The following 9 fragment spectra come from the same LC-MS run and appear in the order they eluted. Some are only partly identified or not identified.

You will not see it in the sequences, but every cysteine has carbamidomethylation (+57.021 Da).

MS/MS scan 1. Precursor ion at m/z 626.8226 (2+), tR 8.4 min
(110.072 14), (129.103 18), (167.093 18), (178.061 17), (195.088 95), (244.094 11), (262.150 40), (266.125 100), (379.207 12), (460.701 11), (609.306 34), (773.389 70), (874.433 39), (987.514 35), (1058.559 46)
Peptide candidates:
- GHAITPSASQQR: probable, 90%
Elemental formula: C51H85N19O18
Protein: Glycosyl transferase, group 2 family protein (MXAN_4619, Q1D3I6)
Protein's organism: Myxococcus xanthus
Fragment annotation:
110.07	imm. H
167.09	a2
195.09	b2
266.13	b3
379.21	b4
773.39	y7
874.43	y8
987.51	y9
1058.56	y10

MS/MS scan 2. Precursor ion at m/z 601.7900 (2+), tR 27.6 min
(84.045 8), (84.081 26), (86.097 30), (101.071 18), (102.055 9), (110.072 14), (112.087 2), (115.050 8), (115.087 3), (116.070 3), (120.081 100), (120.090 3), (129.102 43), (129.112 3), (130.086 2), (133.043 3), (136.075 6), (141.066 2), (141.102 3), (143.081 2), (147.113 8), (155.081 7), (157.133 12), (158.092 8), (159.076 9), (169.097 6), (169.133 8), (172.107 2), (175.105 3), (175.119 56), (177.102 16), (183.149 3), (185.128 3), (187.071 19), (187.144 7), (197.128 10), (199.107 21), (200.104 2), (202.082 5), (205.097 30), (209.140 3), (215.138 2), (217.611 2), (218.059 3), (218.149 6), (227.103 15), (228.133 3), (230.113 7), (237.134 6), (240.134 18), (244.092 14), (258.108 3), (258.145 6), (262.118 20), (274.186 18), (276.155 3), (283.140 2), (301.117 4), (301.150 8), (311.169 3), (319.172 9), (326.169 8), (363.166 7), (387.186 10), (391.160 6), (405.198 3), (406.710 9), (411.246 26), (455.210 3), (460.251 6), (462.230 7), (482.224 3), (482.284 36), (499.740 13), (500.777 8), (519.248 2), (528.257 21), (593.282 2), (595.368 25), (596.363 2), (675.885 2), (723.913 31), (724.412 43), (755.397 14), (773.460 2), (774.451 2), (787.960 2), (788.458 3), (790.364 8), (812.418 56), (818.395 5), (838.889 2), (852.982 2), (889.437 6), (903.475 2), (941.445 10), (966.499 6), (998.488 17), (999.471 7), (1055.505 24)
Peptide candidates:
- FGGEGCLAHVR: secure, 99%
Elemental formula: C51H79N17O15S
Protein: Polyketide synthase (MXAN_4297, Q1D4F1)
Protein's organism: Myxococcus xanthus
Fragment annotation:
84.05	imm. E-18
86.10	imm. L/I
102.06	imm. E
110.07	imm. H
112.09	imm. R-17
115.05	internal-GG
120.08	imm. F
129.11	imm. R
133.04	imm. C(cam)
157.13	internal-LA-28
158.09	y1-17
175.12	y1
177.10	a2
185.13	internal-LA
187.07	internal-GE
205.10	b2
209.14	internal-HV-28
218.06	internal-GC
237.13	internal-HV
244.09	internal-GGE
262.12	b3
274.19	y2
363.17	a4
391.16	b4
406.71	y7^2
411.25	y3
462.23	y8-18^2
482.28	y4
499.74	y9^2
519.25	y10-18^2
528.26	y10^2
593.28	p-17^2
595.37	y5
755.40	y6
812.42	y7
998.49	y9
1055.51	y10
Likely also present: TGAAINIEDSGR, charge 2, m/z 602.30; its peaks: b2 159.08, b3 230.11, b4 301.15, y3 319.17, y7 790.36

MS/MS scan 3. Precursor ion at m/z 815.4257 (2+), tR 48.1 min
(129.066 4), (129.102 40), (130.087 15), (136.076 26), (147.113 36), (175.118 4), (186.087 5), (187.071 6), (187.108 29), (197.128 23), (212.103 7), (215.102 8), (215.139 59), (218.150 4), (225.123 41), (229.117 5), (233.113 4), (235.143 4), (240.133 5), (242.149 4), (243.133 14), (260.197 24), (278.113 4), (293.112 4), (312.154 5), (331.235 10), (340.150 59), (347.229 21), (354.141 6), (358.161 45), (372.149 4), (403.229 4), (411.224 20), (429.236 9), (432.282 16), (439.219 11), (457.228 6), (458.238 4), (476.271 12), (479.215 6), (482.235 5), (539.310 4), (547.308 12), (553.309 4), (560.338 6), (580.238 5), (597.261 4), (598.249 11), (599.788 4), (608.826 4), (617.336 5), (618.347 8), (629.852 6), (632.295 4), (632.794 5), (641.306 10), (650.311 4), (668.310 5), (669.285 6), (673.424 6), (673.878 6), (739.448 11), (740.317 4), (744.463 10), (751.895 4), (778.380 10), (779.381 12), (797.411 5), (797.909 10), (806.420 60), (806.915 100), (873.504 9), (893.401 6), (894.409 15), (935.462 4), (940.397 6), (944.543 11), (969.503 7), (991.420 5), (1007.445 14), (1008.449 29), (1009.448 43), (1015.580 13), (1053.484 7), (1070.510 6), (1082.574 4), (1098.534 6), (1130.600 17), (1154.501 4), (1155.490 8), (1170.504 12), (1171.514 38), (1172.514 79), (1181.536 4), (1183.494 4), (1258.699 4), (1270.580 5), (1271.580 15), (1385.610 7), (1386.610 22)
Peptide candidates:
- QGGEKDAAEALQTALK: secure, 99%
Elemental formula: C68H116N20O26
Protein: Tetratricopeptide repeat protein (MXAN_5319, Q1D1K3)
Protein's organism: Myxococcus xanthus
Fragment annotation:
129.10	y1-18
130.09	y1-17
147.11	y1
186.09	b2
260.20	y2
331.24	y3
354.14	b4-18
372.15	b4
432.28	y4
479.22	b10^2
482.24	b5-18
560.34	y5
597.26	b6-18
598.25	b6-17
599.79	b12^2
629.85	y12^2
641.31	b13-18^2
650.31	b13^2
669.29	b7-17
673.42	y6
740.32	b8-17
744.46	y7
806.42	p-18^2
806.92	p-17^2
873.50	y8
940.40	b10-17
944.54	y9
1015.58	y10
1053.48	b11-17
1070.51	b11
1130.60	y11
1181.54	b12-17
1258.70	y12
Likely also present: ELDVYNDCAAESLK, charge 2, m/z 813.87; its peaks: b2 243.13, y3 347.23, b3 358.16, b4 457.23, y4 476.27, y5 547.31, y6 618.35, y7 778.38, y8 893.40, y9 1007.45, y10 1170.50

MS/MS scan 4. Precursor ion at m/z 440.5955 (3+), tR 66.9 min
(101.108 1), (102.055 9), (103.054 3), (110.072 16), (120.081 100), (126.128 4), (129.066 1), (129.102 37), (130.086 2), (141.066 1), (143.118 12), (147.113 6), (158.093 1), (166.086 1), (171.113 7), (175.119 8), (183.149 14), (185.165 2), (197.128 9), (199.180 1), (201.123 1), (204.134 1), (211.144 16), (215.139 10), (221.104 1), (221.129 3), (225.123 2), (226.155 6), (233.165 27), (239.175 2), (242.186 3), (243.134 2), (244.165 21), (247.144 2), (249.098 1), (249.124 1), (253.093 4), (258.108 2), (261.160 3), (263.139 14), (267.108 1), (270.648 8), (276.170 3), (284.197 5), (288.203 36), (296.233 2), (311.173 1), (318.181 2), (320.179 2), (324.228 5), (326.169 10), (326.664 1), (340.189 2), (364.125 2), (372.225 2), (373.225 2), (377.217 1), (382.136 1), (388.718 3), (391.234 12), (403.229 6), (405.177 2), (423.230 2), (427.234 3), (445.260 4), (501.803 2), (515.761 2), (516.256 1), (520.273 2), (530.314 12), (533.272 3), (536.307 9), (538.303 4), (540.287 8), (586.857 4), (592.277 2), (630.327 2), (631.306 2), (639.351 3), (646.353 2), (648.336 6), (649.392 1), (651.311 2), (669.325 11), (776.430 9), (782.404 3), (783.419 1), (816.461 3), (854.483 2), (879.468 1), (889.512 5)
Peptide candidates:
- FLGLLKQEFPK: uncertain, 50%
- FLGILKQEFPK: uncertain, 50%
Fragment annotation (first sequence):
101.11	imm. K
102.06	imm. E
120.08	imm. F
129.10	y1-18
130.09	y1-17
147.11	y1
226.16	y2-18
233.17	a2
244.17	y2
261.16	b2
284.20	internal-LGL
318.18	b3
373.23	y3-18
388.72	y6^2
391.23	y3
405.18	internal-QEF
445.26	y7^2
501.80	y8^2
520.27	y4
530.31	y9^2
533.27	internal-KQEF
586.86	y10^2
630.33	y5-18
631.31	y5-17
648.34	y5
776.43	y6
889.51	y7

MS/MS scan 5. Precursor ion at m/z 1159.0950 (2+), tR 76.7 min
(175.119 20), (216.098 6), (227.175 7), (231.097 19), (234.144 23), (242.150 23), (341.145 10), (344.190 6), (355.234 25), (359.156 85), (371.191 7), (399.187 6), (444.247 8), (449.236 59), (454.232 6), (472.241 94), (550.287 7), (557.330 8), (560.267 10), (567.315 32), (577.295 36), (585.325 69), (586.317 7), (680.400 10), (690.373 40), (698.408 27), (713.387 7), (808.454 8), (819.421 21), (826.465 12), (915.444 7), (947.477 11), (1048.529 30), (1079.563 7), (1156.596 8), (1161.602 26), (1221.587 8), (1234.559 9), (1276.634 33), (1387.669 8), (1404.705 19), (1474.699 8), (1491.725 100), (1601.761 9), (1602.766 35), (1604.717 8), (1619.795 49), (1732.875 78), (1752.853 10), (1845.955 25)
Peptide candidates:
- TEQLLLQSQDLTQELQSQSK: secure, 99%
Elemental formula: C97H165N27O38
Protein: histidine kinase (MXAN_6735, Q1CXM1)
Protein's organism: Myxococcus xanthus
Fragment annotation:
216.10	internal-QS
227.18	internal-LL
231.10	b2
234.14	y2
242.15	internal-QL
341.15	b3-18
344.19	y3-18
355.23	internal-QLL
359.16	b3
371.19	internal-EQL
444.25	a4
449.24	y4
454.23	b4-18
472.24	b4
557.33	a5
560.27	y5-17
567.32	b5-18
577.30	y5
585.33	b5
680.40	b6-18
690.37	y6
698.41	b6
808.45	b7-18
819.42	y7
826.47	b7
947.48	y8
1048.53	y9
1156.60	b10
1161.60	y10
1276.63	y11
1387.67	y12-17
1404.71	y12
1474.70	y13-17
1491.73	y13
1601.76	y14-18
1602.77	y14-17
1619.80	y14
1732.88	y15
1845.96	y16

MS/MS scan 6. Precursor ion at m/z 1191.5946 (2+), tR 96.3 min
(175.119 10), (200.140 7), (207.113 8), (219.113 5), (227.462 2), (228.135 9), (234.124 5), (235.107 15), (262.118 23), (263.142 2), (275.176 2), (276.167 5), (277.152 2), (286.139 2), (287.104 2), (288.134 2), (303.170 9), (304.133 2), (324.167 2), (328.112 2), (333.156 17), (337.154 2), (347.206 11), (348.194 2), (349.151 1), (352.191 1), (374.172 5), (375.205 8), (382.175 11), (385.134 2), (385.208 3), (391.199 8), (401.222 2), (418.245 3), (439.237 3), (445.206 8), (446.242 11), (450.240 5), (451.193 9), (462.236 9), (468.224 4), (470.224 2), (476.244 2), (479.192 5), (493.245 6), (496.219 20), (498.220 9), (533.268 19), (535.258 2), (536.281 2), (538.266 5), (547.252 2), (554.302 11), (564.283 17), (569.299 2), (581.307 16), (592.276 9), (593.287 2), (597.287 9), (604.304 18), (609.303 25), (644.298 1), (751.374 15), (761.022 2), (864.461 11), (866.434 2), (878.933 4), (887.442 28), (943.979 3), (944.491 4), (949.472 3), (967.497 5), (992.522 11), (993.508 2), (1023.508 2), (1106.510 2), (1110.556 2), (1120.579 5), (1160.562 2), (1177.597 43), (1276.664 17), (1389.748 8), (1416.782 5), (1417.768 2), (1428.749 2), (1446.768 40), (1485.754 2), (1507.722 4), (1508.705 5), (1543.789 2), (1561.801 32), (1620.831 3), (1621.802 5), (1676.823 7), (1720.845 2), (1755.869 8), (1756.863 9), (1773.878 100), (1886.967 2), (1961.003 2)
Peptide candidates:
- YAFNLPDDGLVGQQLFAGEATR: secure, 99%
Elemental formula: C107H160N28O34
Protein: 1,4-dihydroxy-2-naphthoyl-CoA synthase (menB, Q1D7L6)
Protein's organism: Myxococcus xanthus
Fragment annotation:
175.12	y1
200.14	internal-NL-28
207.11	a2
219.11	internal-AF
228.14	internal-NL
234.12	internal-FN-28
235.11	b2
262.12	internal-FN
276.17	y2
286.14	internal-DGL
328.11	internal-PDD
333.16	internal-AFN
347.21	y3
375.21	internal-FNL
382.18	b3
385.13	internal-PDDG
385.21	internal-DGLV
446.24	internal-AFNL
468.22	a4
476.24	y4
479.19	b4-17
496.22	b4
498.22	internal-PDDGL
533.27	y5
581.31	a5
592.28	b5-17
597.29	internal-PDDGLV
604.30	y6
609.30	b5
751.37	y7
864.46	y8
878.93	y17-17^2
887.44	y17^2
943.98	y18^2
992.52	y9
1106.51	b10
1120.58	y10
1160.56	y11-17
1177.60	y11
1276.66	y12
1389.75	y13
1428.75	y14-18
1446.77	y14
1543.79	y15-18
1561.80	y15
1676.82	y16
1755.87	y17-18
1756.86	y17-17
1773.88	y17
1886.97	y18

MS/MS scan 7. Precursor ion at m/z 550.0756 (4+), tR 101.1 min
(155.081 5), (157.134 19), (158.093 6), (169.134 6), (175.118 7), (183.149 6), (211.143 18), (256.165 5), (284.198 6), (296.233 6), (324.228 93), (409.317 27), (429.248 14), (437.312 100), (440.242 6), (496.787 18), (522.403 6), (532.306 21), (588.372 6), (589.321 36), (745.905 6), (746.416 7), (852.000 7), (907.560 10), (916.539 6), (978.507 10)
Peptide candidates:
- LGPVKLVEALNALGRTYGIGR: probable, 90%
Elemental formula: C99H169N29O27
Protein: argininosuccinate synthase (argG, Q1D261)
Protein's organism: Myxococcus xanthus
Fragment annotation:
158.09	y1-17
175.12	y1
440.24	y8^2
496.79	y9^2
532.31	y10^2
589.32	y11^2
745.91	y14^2
852.00	y16^2
907.56	b9

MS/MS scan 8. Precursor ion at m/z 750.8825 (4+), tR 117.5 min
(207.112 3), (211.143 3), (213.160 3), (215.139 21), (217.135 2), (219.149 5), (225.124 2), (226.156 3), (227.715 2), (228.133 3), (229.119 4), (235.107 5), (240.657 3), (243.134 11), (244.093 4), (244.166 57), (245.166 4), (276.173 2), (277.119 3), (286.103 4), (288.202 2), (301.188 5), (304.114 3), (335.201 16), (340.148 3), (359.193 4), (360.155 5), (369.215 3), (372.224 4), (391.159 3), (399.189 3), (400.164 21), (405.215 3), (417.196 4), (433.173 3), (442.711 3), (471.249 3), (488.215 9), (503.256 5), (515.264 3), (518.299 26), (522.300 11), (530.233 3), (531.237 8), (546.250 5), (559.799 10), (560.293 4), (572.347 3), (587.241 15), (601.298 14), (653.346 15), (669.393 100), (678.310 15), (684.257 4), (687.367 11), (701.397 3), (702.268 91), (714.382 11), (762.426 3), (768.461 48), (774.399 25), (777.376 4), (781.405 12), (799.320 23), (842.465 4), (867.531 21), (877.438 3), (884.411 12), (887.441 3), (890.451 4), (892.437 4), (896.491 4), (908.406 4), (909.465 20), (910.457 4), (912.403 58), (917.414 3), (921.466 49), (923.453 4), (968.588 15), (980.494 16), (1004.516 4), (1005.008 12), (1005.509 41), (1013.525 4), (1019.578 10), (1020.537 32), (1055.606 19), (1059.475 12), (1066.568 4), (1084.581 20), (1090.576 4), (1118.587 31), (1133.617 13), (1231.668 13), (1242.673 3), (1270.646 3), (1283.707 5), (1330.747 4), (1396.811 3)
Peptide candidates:
- RDDAEDPIFSDTLELDLSTVVPSLAGPK: uncertain, 50%
- RDDAEDPLFSDTLELDLSTVVPSLAGPK: uncertain, 50%
Fragment annotation (first sequence):
207.11	internal-FS-28
211.14	internal-PI
215.14	internal-TL
225.12	internal-LE-18
226.16	y2-18
229.12	internal-LD
235.11	internal-FS
243.13	internal-LE
244.17	y2
286.10	internal-SDT-18
301.19	y3
304.11	internal-SDT
335.20	y7^2
369.22	internal-PSLA
372.22	y4
391.16	b7-18^2
400.16	b7^2
417.20	internal-SDTL
530.23	b9^2
572.35	y6
587.24	b5
669.39	y7
684.26	b6-18
702.27	b6
768.46	y8
799.32	b7
867.53	y9
884.41	a8
908.41	b16-17^2
912.40	b8
968.59	y10
1055.61	y11
1059.48	b9
1283.71	y13
1396.81	y14
Likely also present: KFEIPFDQLLVFSTNLDPK, charge 3, m/z 751.07; its peaks: b2 276.17, y3 359.19, b3 405.22, b4 518.30, y6 687.37, y7 774.40, y8 921.47, b8 1005.51, y9 1020.54, b9 1118.59, y10 1133.62, b10 1231.67, b11 1330.75

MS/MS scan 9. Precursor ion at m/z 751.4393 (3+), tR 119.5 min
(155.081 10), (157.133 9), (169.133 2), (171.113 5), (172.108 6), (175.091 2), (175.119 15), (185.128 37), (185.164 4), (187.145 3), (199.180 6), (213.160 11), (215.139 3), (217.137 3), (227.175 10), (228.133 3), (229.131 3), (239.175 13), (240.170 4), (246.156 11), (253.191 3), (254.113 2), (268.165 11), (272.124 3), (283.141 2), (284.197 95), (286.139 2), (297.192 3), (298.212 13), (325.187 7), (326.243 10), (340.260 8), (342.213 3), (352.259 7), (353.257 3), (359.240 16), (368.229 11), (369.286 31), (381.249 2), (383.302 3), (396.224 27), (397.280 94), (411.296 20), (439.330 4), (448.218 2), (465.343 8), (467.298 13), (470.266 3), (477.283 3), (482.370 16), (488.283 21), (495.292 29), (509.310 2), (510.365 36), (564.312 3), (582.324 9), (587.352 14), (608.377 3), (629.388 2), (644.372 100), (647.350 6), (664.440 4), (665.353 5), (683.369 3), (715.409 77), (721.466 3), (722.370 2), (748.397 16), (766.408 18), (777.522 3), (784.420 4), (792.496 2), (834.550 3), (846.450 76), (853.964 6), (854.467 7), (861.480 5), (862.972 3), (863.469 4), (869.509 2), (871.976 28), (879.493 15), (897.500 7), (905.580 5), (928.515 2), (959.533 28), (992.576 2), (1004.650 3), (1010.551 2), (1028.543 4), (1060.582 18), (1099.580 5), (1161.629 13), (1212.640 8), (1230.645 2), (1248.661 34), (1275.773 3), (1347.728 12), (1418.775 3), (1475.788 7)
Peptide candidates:
- LAVLIPGLGAVSTTLMAGVELAR: secure, 99%
Elemental formula: C101H178N26O29S
Protein: Myo-inositol-1-phosphate synthase (MXAN_0452, Q1DF51)
Protein's organism: Myxococcus xanthus
Fragment annotation:
155.08	internal-PG
157.13	a2
171.11	internal-AV
175.12	y1
185.13	b2
185.16	internal-VL-28
187.15	internal-TL-28
199.18	internal-LI-28
213.16	internal-VL
215.14	internal-TL
227.18	internal-LI
228.13	internal-GLG
229.13	y2-17
246.16	y2
268.17	internal-IPG
284.20	b3
286.14	internal-GVE
325.19	internal-PGLG
326.24	internal-VLI
342.21	y3-17
359.24	y3
369.29	a4
381.25	internal-LIPG
396.22	internal-PGLGA
397.28	b4
482.37	a5
488.28	y4
495.29	internal-PGLGAV
510.37	b5
587.35	y5
644.37	y6
664.44	b7
715.41	y7
777.52	b8
834.55	b9
846.45	y8
862.97	y18-18^2
863.47	y18-17^2
871.98	y18^2
905.58	b10
928.52	y19^2
959.53	y9
1004.65	b11
1060.58	y10
1161.63	y11
1230.65	y12-18
1248.66	y12
1275.77	b14-18
1347.73	y13
1418.78	y14
1475.79	y15

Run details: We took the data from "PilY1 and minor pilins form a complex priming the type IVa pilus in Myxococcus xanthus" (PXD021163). Origin (species): Myxococcus xanthus DK 1622. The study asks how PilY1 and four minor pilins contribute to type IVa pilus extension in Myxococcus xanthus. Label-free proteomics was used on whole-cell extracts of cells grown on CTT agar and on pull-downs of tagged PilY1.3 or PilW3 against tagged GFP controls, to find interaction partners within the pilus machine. Conditions of this sample: strain: DK1622 derivative. The protease used was trypsin. Analysis was carried out on Q Exactive.